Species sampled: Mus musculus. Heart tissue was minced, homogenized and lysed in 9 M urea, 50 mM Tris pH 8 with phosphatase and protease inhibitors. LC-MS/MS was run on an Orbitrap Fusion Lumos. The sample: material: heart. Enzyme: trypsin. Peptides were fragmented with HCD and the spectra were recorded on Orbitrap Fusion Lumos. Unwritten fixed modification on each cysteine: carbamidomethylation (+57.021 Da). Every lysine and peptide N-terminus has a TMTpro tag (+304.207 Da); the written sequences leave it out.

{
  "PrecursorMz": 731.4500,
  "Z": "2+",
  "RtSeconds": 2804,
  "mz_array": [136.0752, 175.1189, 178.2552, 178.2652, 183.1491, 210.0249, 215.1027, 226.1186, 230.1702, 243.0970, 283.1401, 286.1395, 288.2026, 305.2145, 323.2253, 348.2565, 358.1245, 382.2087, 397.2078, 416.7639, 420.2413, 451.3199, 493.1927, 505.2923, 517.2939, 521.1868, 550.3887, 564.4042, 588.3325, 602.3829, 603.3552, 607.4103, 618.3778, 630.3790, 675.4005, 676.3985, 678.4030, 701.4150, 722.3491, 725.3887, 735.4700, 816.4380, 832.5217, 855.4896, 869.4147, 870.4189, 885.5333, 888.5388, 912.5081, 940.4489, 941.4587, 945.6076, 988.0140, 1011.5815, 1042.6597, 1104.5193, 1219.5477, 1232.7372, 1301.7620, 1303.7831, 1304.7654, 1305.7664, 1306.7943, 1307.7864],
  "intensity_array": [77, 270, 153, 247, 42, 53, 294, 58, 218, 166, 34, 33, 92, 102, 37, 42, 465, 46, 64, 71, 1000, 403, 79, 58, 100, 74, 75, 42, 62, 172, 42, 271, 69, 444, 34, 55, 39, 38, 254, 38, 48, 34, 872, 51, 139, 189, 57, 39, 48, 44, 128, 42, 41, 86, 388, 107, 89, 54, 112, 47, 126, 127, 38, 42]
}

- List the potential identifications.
    DPLPQGVK | 0.99

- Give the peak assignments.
  451.3199,y1
550.3887,y2
607.4103,y3
735.4700,y4
832.5217,y5
416.7639,y5^2
945.6076,y6
1042.6597,y7
420.2413,b1
517.2939,b2
630.3790,b3
855.4896,b5
912.5081,b6
1011.5815,b7
602.3829,a3
226.1186,internal PQ
283.1401,internal PQG
382.2087,internal PQGV
305.2145,intact tag

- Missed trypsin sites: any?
  None.

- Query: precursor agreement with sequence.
  The calculated m/z equals 731.4497; accordingly, the error equals +0.4 ppm.

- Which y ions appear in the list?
  y1, y2, y3, y4, y5, y6 and y7.